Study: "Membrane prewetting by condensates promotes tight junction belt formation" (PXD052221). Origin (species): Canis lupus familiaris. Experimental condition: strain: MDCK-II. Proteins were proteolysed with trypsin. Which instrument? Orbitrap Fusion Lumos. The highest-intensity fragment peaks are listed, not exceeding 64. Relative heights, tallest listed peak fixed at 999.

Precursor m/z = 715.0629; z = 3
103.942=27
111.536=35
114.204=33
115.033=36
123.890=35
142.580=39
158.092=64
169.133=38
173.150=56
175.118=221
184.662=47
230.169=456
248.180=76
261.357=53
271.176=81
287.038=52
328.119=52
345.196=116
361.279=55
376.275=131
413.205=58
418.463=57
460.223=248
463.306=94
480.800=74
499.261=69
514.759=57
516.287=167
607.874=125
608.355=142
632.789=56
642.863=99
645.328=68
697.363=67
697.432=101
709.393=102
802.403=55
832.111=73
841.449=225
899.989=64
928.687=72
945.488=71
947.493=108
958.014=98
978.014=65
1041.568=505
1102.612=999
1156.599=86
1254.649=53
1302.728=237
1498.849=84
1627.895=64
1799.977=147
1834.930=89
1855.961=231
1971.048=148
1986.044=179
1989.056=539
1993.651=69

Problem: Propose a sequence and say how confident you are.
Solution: (tmt)-DDGK(tmt)LDLSPVENGGLR
How sure: very strong

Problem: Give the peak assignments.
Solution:
y1: 175.118
y5: 516.287
y6: 645.328
y8: 841.449
y10: 1041.568
y11: 1156.599
b1: 345.196
b2: 460.223
b6: 1102.612
b7++: 608.355
b8: 1302.728
b10: 1498.849
b11: 1627.895
b13++: 899.989
b14: 1855.961
y1-NH3: 158.092
y2-NH3: 271.176
y5-NH3: 499.261
b8-H2O++: 642.863
parent-NH3+++: 709.393
int. DLSP: 413.205
cleaved tag: 230.169